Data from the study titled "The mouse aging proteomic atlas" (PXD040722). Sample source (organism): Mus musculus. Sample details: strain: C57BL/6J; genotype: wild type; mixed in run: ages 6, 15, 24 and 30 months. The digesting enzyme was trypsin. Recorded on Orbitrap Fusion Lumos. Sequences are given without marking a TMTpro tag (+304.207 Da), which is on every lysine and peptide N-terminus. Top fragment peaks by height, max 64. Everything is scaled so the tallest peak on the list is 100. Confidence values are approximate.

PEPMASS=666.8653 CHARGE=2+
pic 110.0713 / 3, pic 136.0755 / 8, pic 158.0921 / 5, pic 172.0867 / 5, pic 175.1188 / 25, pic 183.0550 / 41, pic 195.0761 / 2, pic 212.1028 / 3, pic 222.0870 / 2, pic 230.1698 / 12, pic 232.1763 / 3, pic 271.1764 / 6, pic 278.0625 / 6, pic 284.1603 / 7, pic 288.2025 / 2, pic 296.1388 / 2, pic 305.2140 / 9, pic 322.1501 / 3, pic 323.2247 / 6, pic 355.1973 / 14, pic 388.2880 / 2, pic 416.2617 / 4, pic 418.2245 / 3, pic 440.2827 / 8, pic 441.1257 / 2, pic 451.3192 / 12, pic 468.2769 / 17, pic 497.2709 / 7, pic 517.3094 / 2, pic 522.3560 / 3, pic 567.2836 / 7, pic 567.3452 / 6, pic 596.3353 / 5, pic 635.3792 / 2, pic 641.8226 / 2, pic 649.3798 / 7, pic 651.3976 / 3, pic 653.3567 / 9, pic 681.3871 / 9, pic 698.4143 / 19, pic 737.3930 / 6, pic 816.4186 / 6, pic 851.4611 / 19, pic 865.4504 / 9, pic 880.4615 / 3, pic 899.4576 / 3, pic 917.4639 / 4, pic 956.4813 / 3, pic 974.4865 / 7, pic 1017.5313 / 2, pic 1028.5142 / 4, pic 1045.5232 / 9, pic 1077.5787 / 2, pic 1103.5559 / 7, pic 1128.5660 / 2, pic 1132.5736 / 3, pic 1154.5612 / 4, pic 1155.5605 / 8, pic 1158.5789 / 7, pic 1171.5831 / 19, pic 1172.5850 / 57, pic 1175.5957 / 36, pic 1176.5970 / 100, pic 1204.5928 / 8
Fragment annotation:
mz,ion
136.08,Imm-Y
158.09,y1-NH3
175.12,y1
271.18,y2-NH3
288.20,y2
305.21,tag ion
416.26,y4
440.28,a1
468.28,b1
517.31,y5
596.34,b2
653.36,b3
737.39,y7
816.42,b4
865.45,y8
899.46,b5-H2O
917.46,b5
956.48,b6-H2O
974.49,b6
1017.53,a7
1045.52,b7
Candidates:
1. YQGYTGALR (very high, 99%)
Mods: only the fixed ones
Precursor mass error: +0.2 ppm
Explained intensity: 24%
Bond coverage: 8 of 8
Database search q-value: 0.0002
Protein's organism: Mus musculus
Observed mass: 1331.716 Da
Order not shown by the fragments: none